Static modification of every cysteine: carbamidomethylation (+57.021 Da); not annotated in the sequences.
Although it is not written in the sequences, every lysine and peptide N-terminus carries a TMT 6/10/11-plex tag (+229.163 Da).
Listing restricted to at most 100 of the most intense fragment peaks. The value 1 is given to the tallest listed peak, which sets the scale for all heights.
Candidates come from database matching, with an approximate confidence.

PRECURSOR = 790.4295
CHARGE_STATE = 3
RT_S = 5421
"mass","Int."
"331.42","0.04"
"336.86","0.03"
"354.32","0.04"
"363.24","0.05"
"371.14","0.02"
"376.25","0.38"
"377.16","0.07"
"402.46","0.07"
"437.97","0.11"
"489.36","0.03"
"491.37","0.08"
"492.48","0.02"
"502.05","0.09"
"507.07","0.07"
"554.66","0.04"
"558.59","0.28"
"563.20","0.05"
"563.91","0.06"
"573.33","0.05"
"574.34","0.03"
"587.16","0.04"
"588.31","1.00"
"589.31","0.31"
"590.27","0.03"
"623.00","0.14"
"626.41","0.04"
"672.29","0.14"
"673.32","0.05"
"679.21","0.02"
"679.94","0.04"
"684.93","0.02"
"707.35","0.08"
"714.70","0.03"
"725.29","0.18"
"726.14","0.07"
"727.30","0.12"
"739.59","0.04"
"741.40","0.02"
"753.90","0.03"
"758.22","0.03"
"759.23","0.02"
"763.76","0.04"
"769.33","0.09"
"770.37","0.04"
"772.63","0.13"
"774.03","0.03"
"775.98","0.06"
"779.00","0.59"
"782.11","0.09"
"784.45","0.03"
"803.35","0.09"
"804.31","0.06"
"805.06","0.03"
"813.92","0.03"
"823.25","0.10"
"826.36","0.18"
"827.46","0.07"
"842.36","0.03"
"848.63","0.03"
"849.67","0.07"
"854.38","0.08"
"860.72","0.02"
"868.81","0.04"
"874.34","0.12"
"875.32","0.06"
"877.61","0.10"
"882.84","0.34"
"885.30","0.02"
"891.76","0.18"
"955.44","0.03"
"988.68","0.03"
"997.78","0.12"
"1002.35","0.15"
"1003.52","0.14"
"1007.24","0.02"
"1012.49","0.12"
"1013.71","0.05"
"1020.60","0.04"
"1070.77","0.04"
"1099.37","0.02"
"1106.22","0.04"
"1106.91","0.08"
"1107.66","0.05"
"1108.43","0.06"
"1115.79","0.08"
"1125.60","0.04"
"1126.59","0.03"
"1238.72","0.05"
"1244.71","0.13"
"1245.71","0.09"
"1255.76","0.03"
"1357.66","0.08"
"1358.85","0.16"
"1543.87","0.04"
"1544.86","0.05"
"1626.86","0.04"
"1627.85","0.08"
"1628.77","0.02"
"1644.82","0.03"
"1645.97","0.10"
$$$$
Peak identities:
mz,ion
376.25,y1 +K
491.37,y2 +D
588.31,y3 +P
725.29,y4 +H
826.36,y5 +T
1012.49,y6 +W
1125.60,y7 +L
563.20,y7++
573.33,b3 +TNQ
672.29,b4 +V
803.35,b5 +M
874.34,b6 +A
1002.35,b7 +Q
558.59,b8++ +I
1244.71,b9 +E
623.00,b9++
1357.66,b10 +L
1543.87,b11 +W
772.63,b11++
1644.82,b12 +T
823.25,b12++
891.76,b13++ +H
997.78,b15++ +PD
707.35,y4-H2O
882.84,b13-H2O++ or b13-NH3++
377.16,y1 M+1
492.48,y2 M+1
589.31,y3 M+1
673.32,b4 M+1
726.14,y4 M+1
827.46,y5 M+1
875.32,b6 M+1
1126.59,y7 M+1
1245.71,b9 M+1
Peptide call: TNQVMAQIELWTHPDK (prob. 99%)
Mods: only the fixed ones
Chemical formula: C100[13C]8H171N25[15N]2O30S
Explained intensity: 57%
Cleavages seen: 13 of 15
Specificity: one end was not made by the enzyme
Residues the ladder does not order: T1-Q3

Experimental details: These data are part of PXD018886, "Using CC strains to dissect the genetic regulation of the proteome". The origin of the sample is Mus musculus. Sample conditions: material: liver; strain: Collaborative Cross inbred strains (mixed); mixed: 10 Collaborative Cross mice of both sexes plus pooled reference channel. Digestion of the proteins employed trypsin. Recorded with CID fragmentation (instrument: Orbitrap Fusion Lumos). Fragment m/z values are accurate only to about 0.5.